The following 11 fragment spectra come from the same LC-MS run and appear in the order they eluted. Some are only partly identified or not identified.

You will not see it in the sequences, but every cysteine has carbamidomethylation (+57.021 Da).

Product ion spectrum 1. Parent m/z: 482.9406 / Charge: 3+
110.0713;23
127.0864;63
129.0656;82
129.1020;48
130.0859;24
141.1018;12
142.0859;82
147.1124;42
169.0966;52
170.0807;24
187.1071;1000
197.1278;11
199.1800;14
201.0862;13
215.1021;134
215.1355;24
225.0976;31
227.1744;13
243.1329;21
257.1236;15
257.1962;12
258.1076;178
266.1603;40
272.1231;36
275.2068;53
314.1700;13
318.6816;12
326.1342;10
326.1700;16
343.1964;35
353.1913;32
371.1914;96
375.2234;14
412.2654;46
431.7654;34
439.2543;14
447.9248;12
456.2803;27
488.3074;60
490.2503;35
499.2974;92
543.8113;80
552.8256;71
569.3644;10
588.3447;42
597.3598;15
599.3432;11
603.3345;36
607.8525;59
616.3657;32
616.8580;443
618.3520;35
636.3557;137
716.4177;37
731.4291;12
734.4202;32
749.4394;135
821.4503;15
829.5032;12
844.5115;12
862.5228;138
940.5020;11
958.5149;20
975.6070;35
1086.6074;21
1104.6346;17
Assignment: DVGAQ(deam)ILLHSHKK
Estimated confidence: confident
Theoretical neutral mass: 1445.7991 Da; Protein's organism: Homo sapiens
Fragment matches: 147.1124 y1, 275.2068 y2, 412.2654 y3, 499.2974 y4, 636.3557 y5, 318.6816 y5++, 749.4394 y6, 375.2234 y6++, 862.5228 y7, 431.7654 y7++, 975.6070 y8, 488.3074 y8++, 552.8256 y9++, 588.3447 y10++, 616.8580 y11++, 215.1021 b2, 272.1231 b3, 129.1020 y1-H2O, 130.0859 y1-NH3, 257.1962 y2-H2O, 731.4291 y6-H2O, 844.5115 y7-H2O, 607.8525 y11-H2O++, 187.1071 a2, 129.0656 internal GA, 199.1800 internal IL-CO, 201.0862 internal AQ(deam), 225.0976 internal HS, 227.1744 internal IL, 243.1329 internal Q(deam)I, 258.1076 internal GAQ(deam), 266.1603 internal HK, 314.1700 internal AQ(deam)I, 353.1913 internal SHK, 371.1914 internal GAQ(deam)I, 490.2503 internal HSHK, 110.0713 imm H

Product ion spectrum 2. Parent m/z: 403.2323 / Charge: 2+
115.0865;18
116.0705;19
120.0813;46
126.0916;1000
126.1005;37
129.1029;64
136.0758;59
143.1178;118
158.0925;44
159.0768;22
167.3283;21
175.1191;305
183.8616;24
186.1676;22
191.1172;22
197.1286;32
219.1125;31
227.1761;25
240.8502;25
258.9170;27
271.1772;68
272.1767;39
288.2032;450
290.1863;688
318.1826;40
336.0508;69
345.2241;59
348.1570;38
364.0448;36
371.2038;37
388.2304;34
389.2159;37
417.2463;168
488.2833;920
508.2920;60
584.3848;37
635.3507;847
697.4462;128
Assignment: (ac)-KFAELR
Estimated confidence: confident
Theoretical neutral mass: 804.4494 Da; Protein's organism: Homo sapiens
Fragment matches: 175.1191 y1, 288.2032 y2, 417.2463 y3, 488.2833 y4, 635.3507 y5, 318.1826 b2, 389.2159 b3, 158.0925 y1-NH3, 271.1772 y2-NH3, 371.2038 b3-H2O, 143.1178 a1, 290.1863 a2, 191.1172 internal FA-CO, 219.1125 internal FA, 348.1570 internal FAE, 120.0813 imm F

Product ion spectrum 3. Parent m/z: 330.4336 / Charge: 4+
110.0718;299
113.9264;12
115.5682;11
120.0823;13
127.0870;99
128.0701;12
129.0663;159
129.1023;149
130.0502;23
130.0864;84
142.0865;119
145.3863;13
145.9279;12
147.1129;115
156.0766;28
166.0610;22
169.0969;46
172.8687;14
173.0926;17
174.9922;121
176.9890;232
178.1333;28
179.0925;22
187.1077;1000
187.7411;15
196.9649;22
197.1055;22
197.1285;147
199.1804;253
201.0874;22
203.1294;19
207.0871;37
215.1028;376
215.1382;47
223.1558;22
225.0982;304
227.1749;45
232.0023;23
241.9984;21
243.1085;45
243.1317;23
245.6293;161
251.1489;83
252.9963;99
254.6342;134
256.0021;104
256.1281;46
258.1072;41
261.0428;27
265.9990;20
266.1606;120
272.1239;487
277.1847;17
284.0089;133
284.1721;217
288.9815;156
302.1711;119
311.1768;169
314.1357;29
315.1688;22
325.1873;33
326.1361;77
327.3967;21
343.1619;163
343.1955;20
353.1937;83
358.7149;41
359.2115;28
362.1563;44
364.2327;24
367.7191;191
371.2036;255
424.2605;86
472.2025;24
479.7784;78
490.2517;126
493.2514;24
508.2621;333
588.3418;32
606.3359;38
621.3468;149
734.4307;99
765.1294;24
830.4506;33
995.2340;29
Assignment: DVGAQ(deam)ILLHSHK
Estimated confidence: confident
Theoretical neutral mass: 1317.7041 Da; Protein's organism: Homo sapiens
Fragment matches: 147.1129 y1, 284.1721 y2, 371.2036 y3, 508.2621 y4, 254.6342 y4++, 621.3468 y5, 311.1768 y5++, 734.4307 y6, 367.7191 y6++, 424.2605 y7++, 215.1028 b2, 272.1239 b3, 343.1619 b4, 472.2025 b5, 129.1023 y1-H2O, 130.0864 y1-NH3, 266.1606 y2-H2O, 353.1937 y3-H2O, 490.2517 y4-H2O, 245.6293 y4-H2O++, 302.1711 y5-H2O++, 358.7149 y6-H2O++, 479.7784 y8-H2O++, 187.1077 a2, 315.1688 a4, 129.0663 internal GA, 173.0926 internal AQ(deam)-CO, 199.1804 internal IL-CO, 201.0874 internal AQ(deam), 207.0871 internal HS-H2O, 215.1382 internal Q(deam)I-CO, 223.1558 internal LH-CO, 225.0982 internal HS, 227.1749 internal IL, 243.1317 internal Q(deam)I, 251.1489 internal LH, 258.1072 internal GAQ(deam), 362.1563 internal HSH, 364.2327 internal LLH, 110.0718 imm H

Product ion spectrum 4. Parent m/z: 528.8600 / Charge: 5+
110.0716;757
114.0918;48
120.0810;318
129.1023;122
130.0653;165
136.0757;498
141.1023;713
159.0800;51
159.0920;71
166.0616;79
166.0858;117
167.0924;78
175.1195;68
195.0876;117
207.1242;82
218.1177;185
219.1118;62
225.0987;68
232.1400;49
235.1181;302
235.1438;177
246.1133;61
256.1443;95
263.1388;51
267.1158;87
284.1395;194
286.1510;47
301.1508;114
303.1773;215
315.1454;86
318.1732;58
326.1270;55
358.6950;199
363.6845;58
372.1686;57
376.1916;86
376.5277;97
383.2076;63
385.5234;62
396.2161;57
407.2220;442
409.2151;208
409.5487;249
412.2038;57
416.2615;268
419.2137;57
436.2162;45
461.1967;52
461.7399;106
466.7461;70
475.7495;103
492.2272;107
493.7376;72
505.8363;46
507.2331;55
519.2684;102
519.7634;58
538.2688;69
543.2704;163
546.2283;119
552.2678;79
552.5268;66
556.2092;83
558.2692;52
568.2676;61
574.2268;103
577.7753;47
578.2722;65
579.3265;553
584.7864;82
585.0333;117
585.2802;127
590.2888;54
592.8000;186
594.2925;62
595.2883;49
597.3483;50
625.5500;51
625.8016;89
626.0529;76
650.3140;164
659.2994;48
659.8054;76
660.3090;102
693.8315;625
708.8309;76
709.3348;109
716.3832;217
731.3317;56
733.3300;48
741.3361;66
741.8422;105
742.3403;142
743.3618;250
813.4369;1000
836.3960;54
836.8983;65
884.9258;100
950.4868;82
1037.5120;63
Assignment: (ac)-VYMGHGGKPWVSDFSHPHYLAGR
Estimated confidence: confident
Theoretical neutral mass: 2639.2492 Da; Protein's organism: Homo sapiens
Fragment matches: 175.1195 y1, 232.1400 y2, 303.1773 y3, 416.2615 y4, 579.3265 y5, 716.3832 y6, 358.6950 y6++, 813.4369 y7, 407.2220 y7++, 950.4868 y8, 475.7495 y8++, 1037.5120 y9, 519.2684 y9++, 592.8000 y10++, 650.3140 y11++, 693.8315 y12++, 743.3618 y13++, 836.3960 y14++, 884.9258 y15++, 590.2888 y15+++, 578.2722 b10++, 742.3403 b19+++, 286.1510 y3-NH3, 114.0918 a1, 167.0924 internal GH-CO, 195.0876 internal GH, 207.1242 internal HP-CO, 225.0987 internal SH, 235.1181 internal HP, 256.1443 internal PW-CO, 284.1395 internal PW, 326.1270 internal MGH, 372.1686 internal FSH, 383.2076 internal PWV, 110.0716 imm H, 120.0810 imm F, 136.0757 imm Y, 159.0920 imm W, 836.8983 y14++ M+1

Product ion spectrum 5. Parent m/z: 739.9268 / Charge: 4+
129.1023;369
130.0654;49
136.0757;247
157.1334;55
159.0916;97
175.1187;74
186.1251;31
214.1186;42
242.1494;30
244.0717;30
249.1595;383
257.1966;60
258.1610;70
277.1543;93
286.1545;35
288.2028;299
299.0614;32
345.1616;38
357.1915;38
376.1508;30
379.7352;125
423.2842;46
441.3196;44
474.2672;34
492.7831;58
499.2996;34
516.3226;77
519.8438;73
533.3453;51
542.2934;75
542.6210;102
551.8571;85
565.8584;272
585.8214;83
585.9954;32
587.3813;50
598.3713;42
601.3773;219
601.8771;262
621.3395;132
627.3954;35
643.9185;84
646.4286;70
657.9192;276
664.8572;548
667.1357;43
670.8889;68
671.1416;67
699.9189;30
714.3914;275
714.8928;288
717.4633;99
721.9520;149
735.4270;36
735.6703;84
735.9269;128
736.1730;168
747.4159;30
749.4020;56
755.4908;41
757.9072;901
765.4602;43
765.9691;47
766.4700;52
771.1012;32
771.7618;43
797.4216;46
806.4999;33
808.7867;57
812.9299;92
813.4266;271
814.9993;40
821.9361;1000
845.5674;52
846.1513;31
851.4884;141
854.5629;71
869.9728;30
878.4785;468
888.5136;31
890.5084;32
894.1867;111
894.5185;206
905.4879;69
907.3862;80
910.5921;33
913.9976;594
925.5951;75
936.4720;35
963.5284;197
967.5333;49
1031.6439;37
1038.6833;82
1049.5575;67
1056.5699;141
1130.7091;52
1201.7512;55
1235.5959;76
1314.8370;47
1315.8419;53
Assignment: YIKKLAKWVAIQSVSAWPEKRGEIR
Estimated confidence: confident
Theoretical neutral mass: 2955.6811 Da; Protein's organism: Homo sapiens
Fragment matches: 175.1187 y1, 288.2028 y2, 474.2672 y4, 379.7352 y6++, 492.7831 y8++, 585.8214 y9++, 621.3395 y10++, 664.8572 y11++, 714.3914 y12++, 757.9072 y13++, 821.9361 y14++, 878.4785 y15++, 913.9976 y16++, 963.5284 y17++, 1056.5699 y18++, 747.4159 y19+++, 771.1012 y20+++, 808.7867 y21+++, 851.4884 y22+++, 894.1867 y23+++, 670.8889 y23++++, 277.1543 b2, 533.3453 b4, 646.4286 b5, 717.4633 b6, 845.5674 b7, 423.2842 b7++, 1031.6439 b8, 516.3226 b8++, 1130.7091 b9, 565.8584 b9++, 1201.7512 b10, 601.3773 b10++, 1314.8370 b11, 657.9192 b11++, 721.9520 b12++, 765.4602 b13++, 814.9993 b14++, 890.5084 b23+++, 967.5333 y8-NH3, 812.9299 y14-H2O++, 813.4266 y14-NH3++, 869.9728 y15-NH3++, 905.4879 y16-NH3++, 249.1595 a2, 735.4270 prec-H2O++++, 735.6703 prec-NH3++++, 242.1494 internal IQ, 257.1966 internal KK, 258.1610 internal WV-CO, 286.1545 internal WV, 357.1915 internal WVA, 441.3196 internal KKLA, 499.2996 internal LAKW, 136.0757 imm Y, 159.0916 imm W, 601.8771 b10++ M+1, 671.1416 y23++++ M+1, 714.8928 y12++ M+1, 735.9269 prec-NH3++++ M+1, 736.1730 prec-NH3++++ M+2, 894.5185 y23+++ M+1, 1315.8419 b11 M+1

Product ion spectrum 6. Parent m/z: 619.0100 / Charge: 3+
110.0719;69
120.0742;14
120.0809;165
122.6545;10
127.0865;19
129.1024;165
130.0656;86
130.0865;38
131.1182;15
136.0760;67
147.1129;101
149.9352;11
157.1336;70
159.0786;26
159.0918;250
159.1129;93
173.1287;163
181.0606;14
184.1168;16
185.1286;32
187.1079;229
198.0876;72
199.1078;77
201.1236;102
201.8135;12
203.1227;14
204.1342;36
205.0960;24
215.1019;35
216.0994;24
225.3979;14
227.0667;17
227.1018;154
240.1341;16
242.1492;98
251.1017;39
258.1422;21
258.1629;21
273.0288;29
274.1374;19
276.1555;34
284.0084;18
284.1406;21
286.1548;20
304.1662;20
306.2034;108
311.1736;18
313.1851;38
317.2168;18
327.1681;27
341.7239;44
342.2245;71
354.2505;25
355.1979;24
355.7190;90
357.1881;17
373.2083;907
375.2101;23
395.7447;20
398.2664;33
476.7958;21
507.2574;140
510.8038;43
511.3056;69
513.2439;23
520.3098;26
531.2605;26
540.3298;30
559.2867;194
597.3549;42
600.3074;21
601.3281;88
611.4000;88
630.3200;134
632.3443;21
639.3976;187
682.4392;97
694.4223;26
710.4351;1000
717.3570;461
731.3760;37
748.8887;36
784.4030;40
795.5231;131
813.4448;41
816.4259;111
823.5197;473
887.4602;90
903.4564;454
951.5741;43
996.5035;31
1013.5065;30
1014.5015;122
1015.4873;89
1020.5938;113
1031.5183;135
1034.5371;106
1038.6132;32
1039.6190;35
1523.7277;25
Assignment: (ac)-LAKWVAIQSVSAWPEK
Estimated confidence: likely
Runners-up: LAK(ac)WVAIQSVSAWPEK (unlikely)
These differ only in where the modification sits.
Protein's organism: Homo sapiens
Fragment matches (first sequence): 147.1129 y1, 276.1555 y2, 373.2083 y3, 187.1079 y3++, 559.2867 y4, 630.3200 y5, 717.3570 y6, 816.4259 y7, 903.4564 y8, 1031.5183 y9, 129.1024 y1-H2O, 130.0865 y1-NH3, 258.1422 y2-H2O, 355.1979 y3-H2O, 1013.5065 y9-H2O, 507.2574 y9-H2O++, 274.1374 internal SVS, 313.1851 internal AIQ, 159.0918 imm W

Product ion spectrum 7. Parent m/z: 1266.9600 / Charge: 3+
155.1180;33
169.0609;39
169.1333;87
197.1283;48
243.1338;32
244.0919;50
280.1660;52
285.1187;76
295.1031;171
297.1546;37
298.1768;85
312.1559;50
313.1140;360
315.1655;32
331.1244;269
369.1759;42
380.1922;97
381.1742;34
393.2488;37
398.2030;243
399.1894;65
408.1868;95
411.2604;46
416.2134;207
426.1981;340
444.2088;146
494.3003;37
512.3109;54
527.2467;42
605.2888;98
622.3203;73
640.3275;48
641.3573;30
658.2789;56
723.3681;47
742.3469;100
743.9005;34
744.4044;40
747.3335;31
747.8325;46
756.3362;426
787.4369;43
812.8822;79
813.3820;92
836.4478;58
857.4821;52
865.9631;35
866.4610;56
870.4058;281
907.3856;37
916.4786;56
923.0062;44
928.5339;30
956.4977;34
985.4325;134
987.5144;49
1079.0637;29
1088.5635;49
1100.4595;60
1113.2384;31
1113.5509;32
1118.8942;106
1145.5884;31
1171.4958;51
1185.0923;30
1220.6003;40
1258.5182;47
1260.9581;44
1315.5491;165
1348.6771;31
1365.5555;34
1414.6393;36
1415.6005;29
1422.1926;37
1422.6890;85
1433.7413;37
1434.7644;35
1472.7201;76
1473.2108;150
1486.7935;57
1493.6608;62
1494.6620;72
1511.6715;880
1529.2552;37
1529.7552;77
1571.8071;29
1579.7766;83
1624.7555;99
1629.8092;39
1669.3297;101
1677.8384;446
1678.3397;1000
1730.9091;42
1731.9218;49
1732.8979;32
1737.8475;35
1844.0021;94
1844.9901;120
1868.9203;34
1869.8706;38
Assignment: EGGSIPVTLTFQEATGKNVMLLPVGSADDGAHSQNEK with an M+1 precursor
Estimated confidence: likely
Runners-up: EGGSIPVTLTFQEATGKN(deam)VMLLPVGSADDGAHSQNEK (unlikely)
The 1 Da shift has two readings: isotope or deamidation.
Protein's organism: Homo sapiens
Fragment matches (first sequence): 605.2888 y5, 742.3469 y6, 813.3820 y7, 870.4058 y8, 985.4325 y9, 1100.4595 y10, 1171.4958 y11, 1258.5182 y12, 1315.5491 y13, 658.2789 y13++, 1511.6715 y15, 756.3362 y15++, 1624.7555 y16, 812.8822 y16++, 1737.8475 y17, 1422.1926 y27++, 1472.7201 y28++, 1529.2552 y29++, 1579.7766 y30++, 1677.8384 y32++, 244.0919 b3, 331.1244 b4, 444.2088 b5, 640.3275 b7, 1493.6608 y15-H2O, 747.3335 y15-H2O++, 747.8325 y15-NH3++, 1669.3297 y32-NH3++, 169.0609 b2-H2O, 313.1140 b4-H2O, 426.1981 b5-H2O, 622.3203 b7-H2O, 723.3681 b8-H2O, 836.4478 b9-H2O, 956.4977 b19-H2O++, 416.2134 a5, 1260.9581 prec-NH3+++, 169.1333 internal PV-CO, 197.1283 internal PV, 280.1660 internal SIP-H2O, 298.1768 internal SIP, 315.1655 internal GGSI, 411.2604 internal IPVT, 512.3109 internal PVTLT, 527.2467 internal PVGSAD, 1422.6890 y27++ M+1, 1473.2108 y28++ M+1, 1494.6620 y15-H2O M+1, 1529.7552 y29++ M+1, 1678.3397 y32++ M+1

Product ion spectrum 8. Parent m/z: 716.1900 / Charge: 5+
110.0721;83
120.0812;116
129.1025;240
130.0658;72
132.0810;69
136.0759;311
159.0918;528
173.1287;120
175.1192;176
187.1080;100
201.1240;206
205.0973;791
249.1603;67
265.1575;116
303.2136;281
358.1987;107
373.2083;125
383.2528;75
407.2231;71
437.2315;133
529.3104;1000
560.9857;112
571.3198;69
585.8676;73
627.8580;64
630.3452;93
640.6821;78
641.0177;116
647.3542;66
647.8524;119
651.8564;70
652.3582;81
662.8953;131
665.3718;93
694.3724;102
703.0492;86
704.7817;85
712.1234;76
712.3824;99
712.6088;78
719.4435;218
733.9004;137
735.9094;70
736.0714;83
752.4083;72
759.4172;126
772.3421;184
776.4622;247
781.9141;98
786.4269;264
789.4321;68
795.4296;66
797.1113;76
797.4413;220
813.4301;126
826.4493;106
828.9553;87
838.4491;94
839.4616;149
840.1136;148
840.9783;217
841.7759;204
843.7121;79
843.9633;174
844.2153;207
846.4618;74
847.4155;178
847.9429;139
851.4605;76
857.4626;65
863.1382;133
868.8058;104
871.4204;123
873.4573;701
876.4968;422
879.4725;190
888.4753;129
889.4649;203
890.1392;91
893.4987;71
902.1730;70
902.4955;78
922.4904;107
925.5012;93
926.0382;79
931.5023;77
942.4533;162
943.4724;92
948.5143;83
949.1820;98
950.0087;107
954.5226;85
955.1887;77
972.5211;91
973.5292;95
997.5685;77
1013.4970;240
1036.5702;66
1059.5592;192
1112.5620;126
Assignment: (ac)-YIDENQDRYIKKLAKWVAIQSVSAWPEKR
Estimated confidence: probable
Theoretical neutral mass: 3575.8889 Da; Protein's organism: Homo sapiens
Fragment matches: 175.1192 y1, 303.2136 y2, 529.3104 y4, 265.1575 y4++, 358.1987 y5++, 786.4269 y6, 873.4573 y7, 437.2315 y7++, 972.5211 y8, 1059.5592 y9, 735.9094 y13++, 828.9553 y14++, 641.0177 b15+++, 703.0492 b16+++, 736.0714 b17+++, 797.4413 b19+++, 840.1136 b20+++, 954.5226 y8-H2O, 136.0759 imm Y, 159.0918 imm W, 973.5292 y8 M+1

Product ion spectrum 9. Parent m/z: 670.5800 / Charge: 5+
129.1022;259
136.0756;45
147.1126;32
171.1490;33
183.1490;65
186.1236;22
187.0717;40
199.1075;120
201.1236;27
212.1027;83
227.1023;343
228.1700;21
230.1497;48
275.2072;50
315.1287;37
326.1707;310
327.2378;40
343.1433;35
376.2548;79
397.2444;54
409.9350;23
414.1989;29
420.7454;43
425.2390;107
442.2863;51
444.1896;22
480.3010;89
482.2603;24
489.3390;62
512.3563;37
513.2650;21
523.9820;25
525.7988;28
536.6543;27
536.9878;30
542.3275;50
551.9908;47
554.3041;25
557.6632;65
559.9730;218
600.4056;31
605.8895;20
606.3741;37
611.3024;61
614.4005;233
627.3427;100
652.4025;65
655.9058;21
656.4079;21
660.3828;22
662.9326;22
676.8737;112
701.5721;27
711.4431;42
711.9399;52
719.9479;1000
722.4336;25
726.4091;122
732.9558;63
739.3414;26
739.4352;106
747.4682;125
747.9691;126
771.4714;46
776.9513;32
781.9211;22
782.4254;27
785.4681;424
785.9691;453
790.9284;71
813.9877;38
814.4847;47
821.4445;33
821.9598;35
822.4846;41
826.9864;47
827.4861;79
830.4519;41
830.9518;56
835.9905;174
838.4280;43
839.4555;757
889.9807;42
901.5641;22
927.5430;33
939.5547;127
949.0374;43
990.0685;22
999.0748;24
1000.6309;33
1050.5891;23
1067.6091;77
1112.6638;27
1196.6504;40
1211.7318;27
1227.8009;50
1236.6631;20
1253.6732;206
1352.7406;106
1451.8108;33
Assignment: KVVGKFSIRLVPNMTPEVVGEQVTSYLTKK with an M+1 precursor
Estimated confidence: probable
Theoretical neutral mass: 3346.8687 Da; Protein's organism: Homo sapiens
Fragment matches: 147.1126 y1, 275.2072 y2, 376.2548 y3, 489.3390 y4, 652.4025 y5, 739.4352 y6, 420.7454 y7++, 939.5547 y8, 1067.6091 y9, 1196.6504 y10, 1253.6732 y11, 627.3427 y11++, 1352.7406 y12, 676.8737 y12++, 1451.8108 y13, 726.4091 y13++, 790.9284 y14++, 839.4555 y15++, 559.9730 y15+++, 889.9807 y16++, 830.4519 y22+++, 228.1700 b2, 327.2378 b3, 512.3563 b5, 1227.8009 b11, 614.4005 b11++, 409.9350 b11+++, 662.9326 b12++, 442.2863 b12+++, 719.9479 b13++, 480.3010 b13+++, 785.4681 b14++, 523.9820 b14+++, 835.9905 b15++, 557.6632 b15+++, 949.0374 b17++, 129.1022 y1-H2O, 1050.5891 y9-NH3, 525.7988 y9-NH3++, 781.9211 y14-H2O++, 605.8895 b11-NH3++, 776.9513 b14-NH3++, 826.9864 b15-H2O++, 827.4861 b15-NH3++, 990.0685 b18-NH3++, 186.1236 internal GK, 187.0717 internal GE, 199.1075 internal TP, 201.1236 internal SI, 212.1027 internal PN, 227.1023 internal PE, 230.1497 internal TK, 315.1287 internal GEQ, 326.1707 internal PEV, 343.1433 internal PNM, 414.1989 internal VGEQ, 425.2390 internal PEVV, 444.1896 internal PNMT, 482.2603 internal PEVVG, 611.3024 internal PEVVGE, 136.0756 imm Y, 782.4254 y14-H2O++ M+1, 785.9691 b14++ M+1

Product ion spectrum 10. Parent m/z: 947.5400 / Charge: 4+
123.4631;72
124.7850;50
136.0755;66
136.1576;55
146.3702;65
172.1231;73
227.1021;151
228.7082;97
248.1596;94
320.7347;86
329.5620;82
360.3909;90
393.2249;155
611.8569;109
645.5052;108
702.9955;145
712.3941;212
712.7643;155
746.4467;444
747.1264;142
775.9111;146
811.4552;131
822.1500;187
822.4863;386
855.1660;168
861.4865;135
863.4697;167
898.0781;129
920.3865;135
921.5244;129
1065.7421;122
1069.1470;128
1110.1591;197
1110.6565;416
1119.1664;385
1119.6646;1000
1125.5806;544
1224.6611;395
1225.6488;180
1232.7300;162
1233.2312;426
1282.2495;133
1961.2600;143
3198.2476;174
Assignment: TVIPRKVVGKFSIRLVPNMTPEVVGEQVTSYLTK with an M+1 precursor
Estimated confidence: possible
Runners-up: TVIPRKVVGKFSIRLVPN(deam)MTPEVVGEQVTSYLTK (unlikely)
Fragment matches (first sequence): 248.1596 y2, 811.4552 y7, 1125.5806 y10, 712.7643 b19+++, 1119.1664 b20++, 746.4467 b20+++, 172.1231 y3-H2O++, 1110.1591 b20-H2O++, 1110.6565 b20-NH3++, 136.0755 imm Y, 1119.6646 b20++ M+1

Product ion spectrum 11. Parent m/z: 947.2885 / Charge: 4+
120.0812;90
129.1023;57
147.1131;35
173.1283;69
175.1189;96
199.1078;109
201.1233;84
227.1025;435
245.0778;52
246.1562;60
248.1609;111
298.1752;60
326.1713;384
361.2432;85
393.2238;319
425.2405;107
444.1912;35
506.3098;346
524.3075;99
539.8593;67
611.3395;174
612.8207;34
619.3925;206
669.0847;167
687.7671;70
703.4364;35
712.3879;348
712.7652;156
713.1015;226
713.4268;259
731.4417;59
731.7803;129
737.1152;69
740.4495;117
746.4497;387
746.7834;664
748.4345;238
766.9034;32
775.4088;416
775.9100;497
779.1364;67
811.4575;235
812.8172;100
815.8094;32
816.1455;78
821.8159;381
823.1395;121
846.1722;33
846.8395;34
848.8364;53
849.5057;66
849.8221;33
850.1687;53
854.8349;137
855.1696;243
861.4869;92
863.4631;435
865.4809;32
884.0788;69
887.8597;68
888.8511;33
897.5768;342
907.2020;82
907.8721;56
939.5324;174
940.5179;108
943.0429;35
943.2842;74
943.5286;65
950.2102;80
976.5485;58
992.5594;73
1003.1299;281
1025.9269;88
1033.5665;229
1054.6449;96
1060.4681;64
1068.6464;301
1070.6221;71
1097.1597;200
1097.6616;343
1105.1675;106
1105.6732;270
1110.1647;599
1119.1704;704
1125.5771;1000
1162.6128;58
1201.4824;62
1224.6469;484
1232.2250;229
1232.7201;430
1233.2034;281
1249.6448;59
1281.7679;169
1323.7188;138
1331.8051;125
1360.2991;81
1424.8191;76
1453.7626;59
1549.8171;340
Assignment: TVIPRKVVGKFSIRLVPNMTPEVVGEQVTSYLTK
Estimated confidence: confident
Theoretical neutral mass: 3785.1277 Da; Protein's organism: Homo sapiens
Fragment matches: 147.1131 y1, 248.1609 y2, 361.2432 y3, 524.3075 y4, 611.3395 y5, 712.3879 y6, 811.4575 y7, 1125.5771 y10, 1224.6469 y11, 612.8207 y11++, 1323.7188 y12, 1549.8171 y14, 775.4088 y14++, 201.1233 b2, 539.8593 b10++, 897.5768 b16++, 1003.1299 b18++, 669.0847 b18+++, 1068.6464 b19++, 712.7652 b19+++, 1119.1704 b20++, 746.4497 b20+++, 1232.2250 b22++, 821.8159 b22+++, 854.8349 b23+++, 887.8597 b24+++, 992.5594 b27+++, 129.1023 y1-H2O, 766.9034 y14-NH3++, 1110.1647 b20-H2O++, 173.1283 a2, 943.0429 prec-NH3++++, 199.1078 internal TP, 227.1025 internal PE, 326.1713 internal PEV, 425.2405 internal PEVV, 444.1912 internal PNMT, 120.0812 imm F, 713.1015 b19+++ M+1, 746.7834 b20+++ M+1, 775.9100 y14++ M+1, 855.1696 b23+++ M+1, 1232.7201 b22++ M+1

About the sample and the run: Organism: Homo sapiens. Protein cleavage by trypsin. Method used for fragmentation: HCD.